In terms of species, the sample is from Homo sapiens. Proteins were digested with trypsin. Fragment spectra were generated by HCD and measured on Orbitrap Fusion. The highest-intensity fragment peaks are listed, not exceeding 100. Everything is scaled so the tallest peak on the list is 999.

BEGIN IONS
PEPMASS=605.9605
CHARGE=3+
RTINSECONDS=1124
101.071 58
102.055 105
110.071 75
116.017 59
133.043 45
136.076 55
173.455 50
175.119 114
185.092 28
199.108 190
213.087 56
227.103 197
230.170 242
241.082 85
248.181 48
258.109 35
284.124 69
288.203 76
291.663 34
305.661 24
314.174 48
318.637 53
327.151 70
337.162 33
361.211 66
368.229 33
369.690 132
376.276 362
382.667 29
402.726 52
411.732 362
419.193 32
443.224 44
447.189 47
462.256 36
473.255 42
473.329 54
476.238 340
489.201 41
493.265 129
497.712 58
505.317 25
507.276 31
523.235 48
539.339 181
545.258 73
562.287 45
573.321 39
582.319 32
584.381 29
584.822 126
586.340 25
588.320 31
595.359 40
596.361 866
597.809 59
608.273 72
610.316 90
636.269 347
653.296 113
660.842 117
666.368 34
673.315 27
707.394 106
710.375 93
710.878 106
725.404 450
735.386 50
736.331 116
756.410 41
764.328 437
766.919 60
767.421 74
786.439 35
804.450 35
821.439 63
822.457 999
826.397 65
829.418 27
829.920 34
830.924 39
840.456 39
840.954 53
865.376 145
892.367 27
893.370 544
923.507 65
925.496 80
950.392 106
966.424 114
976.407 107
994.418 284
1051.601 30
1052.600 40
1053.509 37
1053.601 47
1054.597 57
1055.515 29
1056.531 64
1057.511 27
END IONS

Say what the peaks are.
376.276 (y1); 539.339 (y2); 596.361 (y3); 725.404 (y4); 822.457 (y5); 411.732 (y5(2+)); 923.507 (y6); 462.256 (y6(2+)); 361.211 (b1); 476.238 (b2); 636.269 (b3); 764.328 (b4); 893.370 (b5); 994.418 (b6); 707.394 (y4-H2O); 804.450 (y5-H2O); 402.726 (y5-H2O(2+)); 976.407 (b6-H2O); 608.273 (a3); 736.331 (a4); 865.376 (a5); 966.424 (a6); 199.108 (TP internal); 227.103 (PE internal); 258.109 (QE internal); 284.124 (PEG internal); 447.189 (PEGY internal); 101.071 (imm Q); 102.055 (imm E); 133.043 (imm C(cam)); 136.076 (imm Y); 230.170 (tag ion)

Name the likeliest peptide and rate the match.
[TMT6plex]-MDC[Carbamidomethyl]QETPEGYK[TMT6plex]
Match confidence: almost certain
Other possibilities: nothing close

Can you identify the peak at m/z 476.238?
Ion b2 is the peak at m/z 476.238: the first 2 residues (MD), charge 1+.

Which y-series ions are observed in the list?
y1, y2, y3, y4, y5 and y6.

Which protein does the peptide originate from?
Filamin-B (FLNB, O75369), residues 2429 to 2439.